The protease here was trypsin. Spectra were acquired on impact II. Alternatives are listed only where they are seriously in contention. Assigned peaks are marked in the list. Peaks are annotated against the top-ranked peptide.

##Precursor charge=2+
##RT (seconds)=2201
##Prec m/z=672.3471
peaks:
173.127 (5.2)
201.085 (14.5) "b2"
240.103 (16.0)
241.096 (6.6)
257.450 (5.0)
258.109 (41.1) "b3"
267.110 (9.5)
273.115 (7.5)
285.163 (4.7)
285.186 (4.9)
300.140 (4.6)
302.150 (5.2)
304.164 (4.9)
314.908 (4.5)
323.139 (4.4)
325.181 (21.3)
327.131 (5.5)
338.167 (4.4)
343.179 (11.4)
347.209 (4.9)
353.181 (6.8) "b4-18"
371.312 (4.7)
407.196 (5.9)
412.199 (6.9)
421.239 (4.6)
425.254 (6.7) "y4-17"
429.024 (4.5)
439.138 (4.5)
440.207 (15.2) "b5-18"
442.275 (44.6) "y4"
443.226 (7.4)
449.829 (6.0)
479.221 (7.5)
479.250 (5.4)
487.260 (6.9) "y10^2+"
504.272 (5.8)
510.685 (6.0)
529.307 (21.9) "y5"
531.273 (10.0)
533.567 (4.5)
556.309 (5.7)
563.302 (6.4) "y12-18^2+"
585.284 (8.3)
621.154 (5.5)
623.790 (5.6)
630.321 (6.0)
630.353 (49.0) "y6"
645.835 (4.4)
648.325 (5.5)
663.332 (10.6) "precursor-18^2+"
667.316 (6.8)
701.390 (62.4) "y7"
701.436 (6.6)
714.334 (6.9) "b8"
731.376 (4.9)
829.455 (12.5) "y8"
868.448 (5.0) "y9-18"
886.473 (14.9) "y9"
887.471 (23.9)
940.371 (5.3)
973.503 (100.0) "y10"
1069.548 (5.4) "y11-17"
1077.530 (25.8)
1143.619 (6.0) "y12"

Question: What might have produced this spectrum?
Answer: EAGLSGQATSPLGR - 99%

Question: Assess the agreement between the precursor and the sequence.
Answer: m/z calculated: 672.3493. Resulting error: -3.3 ppm.

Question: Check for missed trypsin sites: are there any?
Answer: The peptide contains none.

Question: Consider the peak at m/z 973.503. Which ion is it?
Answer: The identity of the m/z 973.503 peak is y10: the last 10 residues (SGQATSPLGR), charge 1+.